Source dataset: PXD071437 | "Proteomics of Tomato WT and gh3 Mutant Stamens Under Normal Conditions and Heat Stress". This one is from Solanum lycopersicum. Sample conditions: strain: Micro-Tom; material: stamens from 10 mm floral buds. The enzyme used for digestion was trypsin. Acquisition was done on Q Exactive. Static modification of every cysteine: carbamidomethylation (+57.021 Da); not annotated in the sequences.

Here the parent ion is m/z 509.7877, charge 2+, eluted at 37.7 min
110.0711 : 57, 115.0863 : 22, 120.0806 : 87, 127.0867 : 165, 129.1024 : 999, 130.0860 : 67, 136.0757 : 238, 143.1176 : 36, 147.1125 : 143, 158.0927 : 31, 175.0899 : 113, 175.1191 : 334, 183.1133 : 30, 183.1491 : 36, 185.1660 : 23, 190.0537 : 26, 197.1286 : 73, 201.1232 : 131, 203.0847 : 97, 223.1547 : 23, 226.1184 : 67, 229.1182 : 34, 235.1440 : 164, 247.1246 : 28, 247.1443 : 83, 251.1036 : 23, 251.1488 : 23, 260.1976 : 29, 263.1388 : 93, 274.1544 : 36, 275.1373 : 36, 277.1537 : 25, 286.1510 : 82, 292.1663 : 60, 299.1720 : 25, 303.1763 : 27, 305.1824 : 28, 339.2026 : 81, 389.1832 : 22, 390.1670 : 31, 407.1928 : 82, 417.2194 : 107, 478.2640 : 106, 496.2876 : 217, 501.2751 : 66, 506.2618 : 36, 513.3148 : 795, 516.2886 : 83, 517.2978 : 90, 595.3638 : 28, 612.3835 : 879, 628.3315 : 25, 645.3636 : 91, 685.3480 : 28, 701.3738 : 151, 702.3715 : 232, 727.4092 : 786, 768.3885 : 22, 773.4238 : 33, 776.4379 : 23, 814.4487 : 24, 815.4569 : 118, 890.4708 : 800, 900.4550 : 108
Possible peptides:
- KYDVPLQR (0.99)
Elemental formula: C46H75N13O13; Calculated monoisotopic mass: 1017.5607 Da; Backbone bonds with an ion: 6 of 7; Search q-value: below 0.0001; Order not shown by the fragments: P5-L6
Labelled peaks:
612.38	y5
890.47	y7
513.31	y4
727.41	y6
175.12	y1
136.08	Imm-Y
496.29	y4-17
478.26	a4
286.15	y2-17
407.19	b3
339.20	internal PLQ
197.13	internal VP
501.28	prec-17^2+
292.17	b2
274.15	b2-18
506.26	b4
275.14	b2-17
390.17	b3-17
158.09	y1-17
303.18	y2
389.18	b3-18